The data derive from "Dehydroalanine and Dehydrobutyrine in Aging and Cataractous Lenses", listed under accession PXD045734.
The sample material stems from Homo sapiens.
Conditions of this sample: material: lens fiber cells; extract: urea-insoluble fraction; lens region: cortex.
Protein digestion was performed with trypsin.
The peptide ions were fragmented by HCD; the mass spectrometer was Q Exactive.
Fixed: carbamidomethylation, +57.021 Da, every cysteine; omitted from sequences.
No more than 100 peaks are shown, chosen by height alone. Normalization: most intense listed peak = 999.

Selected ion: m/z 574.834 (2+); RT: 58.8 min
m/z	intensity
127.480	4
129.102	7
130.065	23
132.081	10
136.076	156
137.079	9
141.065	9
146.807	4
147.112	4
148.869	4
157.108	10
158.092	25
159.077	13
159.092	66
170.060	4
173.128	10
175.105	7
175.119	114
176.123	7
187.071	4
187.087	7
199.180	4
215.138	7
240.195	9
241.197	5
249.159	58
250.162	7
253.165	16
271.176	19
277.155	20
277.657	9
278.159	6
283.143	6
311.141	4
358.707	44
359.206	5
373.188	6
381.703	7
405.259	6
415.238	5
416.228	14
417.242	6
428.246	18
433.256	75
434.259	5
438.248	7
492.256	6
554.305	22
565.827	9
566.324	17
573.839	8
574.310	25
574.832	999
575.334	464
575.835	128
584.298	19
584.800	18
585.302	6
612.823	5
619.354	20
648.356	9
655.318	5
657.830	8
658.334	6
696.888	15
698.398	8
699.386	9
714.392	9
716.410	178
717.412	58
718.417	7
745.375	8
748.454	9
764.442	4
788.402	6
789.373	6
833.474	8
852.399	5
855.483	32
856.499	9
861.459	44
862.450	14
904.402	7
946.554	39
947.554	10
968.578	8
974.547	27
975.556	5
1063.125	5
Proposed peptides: {"YLRPPSFLR": 0.99}
Formula: C55H85N15O12 | Calculated mass: 1147.6502 Da | Intensity explained: 84% | Specificity: one end was not made by the enzyme | Order taken from the database: Y1-L2, P5-S6
Ion assignments:
y1 175.119
y5 619.354
y6 716.410
y6^2 358.707
b2 277.155
b3 433.256
b6 714.392
b7 861.459
b8 974.547
y1-H2O 157.108
y1-NH3 158.092
y2-NH3 271.176
y6-H2O 698.398
y6-NH3 699.386
y7-NH3 855.483
y7-NH3^2 428.246
b3-NH3 416.228
a2 249.159
a3 405.259
a8 946.554
precursor-H2O^2 565.827
precursor-NH3^2 566.324
precursor^2 574.832
int. RPPS 438.248
Imm-Y 136.076
Imm-Y 13C 137.079
y1 13C 176.123
a2 13C 250.162
b2 13C 278.159
y6^2 13C 359.206
b3 13C 434.259
precursor^2 13C 575.334
precursor^2 13C2 575.835
y6 13C 717.412
y6 13C2 718.417
a8 13C 947.554
b8 13C 975.556